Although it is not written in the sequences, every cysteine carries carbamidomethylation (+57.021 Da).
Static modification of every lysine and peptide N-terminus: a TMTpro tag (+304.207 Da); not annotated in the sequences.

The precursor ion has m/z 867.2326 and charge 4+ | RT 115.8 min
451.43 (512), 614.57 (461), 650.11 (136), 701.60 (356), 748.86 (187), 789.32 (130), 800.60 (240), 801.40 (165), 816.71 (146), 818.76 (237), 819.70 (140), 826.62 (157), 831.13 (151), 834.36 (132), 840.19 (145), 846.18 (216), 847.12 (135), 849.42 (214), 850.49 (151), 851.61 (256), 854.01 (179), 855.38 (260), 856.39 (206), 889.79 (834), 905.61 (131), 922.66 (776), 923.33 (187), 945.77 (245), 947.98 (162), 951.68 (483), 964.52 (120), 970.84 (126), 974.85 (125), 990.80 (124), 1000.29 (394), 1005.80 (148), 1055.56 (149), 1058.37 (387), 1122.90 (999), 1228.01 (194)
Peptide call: VEGEFPTEEVTCKEPILVVSYK
ID confidence: probable
Formula: C139[13C]21H256N28[15N]6O47S | Share of listed intensity explained: 30% | Taxon: Homo sapiens
Annotated peaks:
  1122.90 b14 2+
  451.43 y1
  614.57 y2
  1058.37 b13 2+
  701.60 y3
  800.60 y4
  1228.01 b16 2+

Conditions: Sample from Homo sapiens. Sample details: strain: Ramos; material: cells. Proteins were subjected to digestion with trypsin. Fragment ions were generated by CID. The fragment scans are low resolution (about ±0.5 m/z).